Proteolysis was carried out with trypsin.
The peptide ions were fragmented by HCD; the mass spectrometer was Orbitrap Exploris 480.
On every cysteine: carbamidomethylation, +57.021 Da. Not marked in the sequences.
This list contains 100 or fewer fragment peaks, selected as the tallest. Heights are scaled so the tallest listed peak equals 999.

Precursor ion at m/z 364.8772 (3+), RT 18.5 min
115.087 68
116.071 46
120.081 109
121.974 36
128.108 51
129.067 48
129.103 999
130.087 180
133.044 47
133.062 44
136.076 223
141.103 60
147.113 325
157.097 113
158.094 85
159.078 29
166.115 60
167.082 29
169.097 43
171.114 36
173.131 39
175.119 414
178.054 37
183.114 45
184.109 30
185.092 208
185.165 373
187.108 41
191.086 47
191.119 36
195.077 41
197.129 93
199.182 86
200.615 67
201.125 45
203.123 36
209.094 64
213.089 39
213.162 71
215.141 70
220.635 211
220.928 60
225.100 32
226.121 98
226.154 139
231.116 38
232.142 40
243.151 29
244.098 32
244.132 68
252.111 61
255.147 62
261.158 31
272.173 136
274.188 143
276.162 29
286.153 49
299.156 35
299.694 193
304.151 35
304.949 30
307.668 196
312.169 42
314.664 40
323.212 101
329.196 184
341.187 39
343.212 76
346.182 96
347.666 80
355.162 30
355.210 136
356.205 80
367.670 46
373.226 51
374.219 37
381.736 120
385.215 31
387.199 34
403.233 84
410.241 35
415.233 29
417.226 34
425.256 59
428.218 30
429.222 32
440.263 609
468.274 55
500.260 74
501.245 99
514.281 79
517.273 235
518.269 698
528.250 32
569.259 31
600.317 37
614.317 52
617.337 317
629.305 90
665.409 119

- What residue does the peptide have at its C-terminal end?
  R, arginine.

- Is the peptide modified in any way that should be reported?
  Modifications to report: none.

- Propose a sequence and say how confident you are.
  1) DKSPPKPAPR (prob. 99%)

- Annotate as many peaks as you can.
  158.094,y1-NH3
175.119,y1
220.635,y4++
226.121,b2-H2O
244.132,b2
255.147,y2-NH3
272.173,y2
343.212,y3
373.226,y7-NH3++
381.736,y7++
410.241,KSPP internal
425.256,y8++
428.218,b4
440.263,y4
665.409,y6